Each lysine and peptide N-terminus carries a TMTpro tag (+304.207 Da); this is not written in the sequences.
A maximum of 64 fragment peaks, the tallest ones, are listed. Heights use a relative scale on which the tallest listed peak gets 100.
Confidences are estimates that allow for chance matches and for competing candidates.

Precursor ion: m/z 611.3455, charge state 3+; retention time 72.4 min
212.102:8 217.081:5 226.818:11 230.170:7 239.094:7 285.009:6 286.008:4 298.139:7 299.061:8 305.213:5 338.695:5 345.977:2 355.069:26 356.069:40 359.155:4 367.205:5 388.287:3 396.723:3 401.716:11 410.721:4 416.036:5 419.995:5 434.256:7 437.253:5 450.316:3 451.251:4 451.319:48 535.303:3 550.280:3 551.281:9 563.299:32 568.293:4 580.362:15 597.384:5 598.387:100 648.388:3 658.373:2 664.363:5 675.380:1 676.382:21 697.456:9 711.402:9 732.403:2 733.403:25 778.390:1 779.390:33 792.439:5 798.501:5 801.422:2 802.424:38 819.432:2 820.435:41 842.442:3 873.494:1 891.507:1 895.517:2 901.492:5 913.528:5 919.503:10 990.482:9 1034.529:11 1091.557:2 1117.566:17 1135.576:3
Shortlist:
1. EEIGSVDTVFK, 0.99
Mods: only the fixed ones; Molecular formula: C70[13C]14H136N14[15N]4O26; Theoretical neutral mass: 1831.0224 Da; Share of listed intensity explained: 58%; Backbone bonds with an ion: 10 of 10; Precursor neutral mass: 1831.015 Da; Termini: one end was not made by the enzyme; Residues the ladder does not order: none
Ion assignments: y2 at 598.387, y1 at 451.319, b5 at 820.435, b5-H2O at 802.424, b2 at 563.299, b4 at 733.403, b3 at 676.382, b8-H2O at 1117.566, b7 at 1034.529, b6 at 919.503, y3 at 697.456, b1 at 434.256, a5 at 792.439, y5 at 913.528, b6-H2O at 901.492, y4 at 798.501, DT internal at 217.081, tag ion at 305.213, GSVD internal at 359.155, a3 at 648.388, b8 at 1135.576, a2 at 535.303, y5-H2O at 895.517, b3-H2O at 658.373, a6 at 891.507

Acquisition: The digest was prepared with trypsin. These spectra were measured on Orbitrap Fusion Lumos.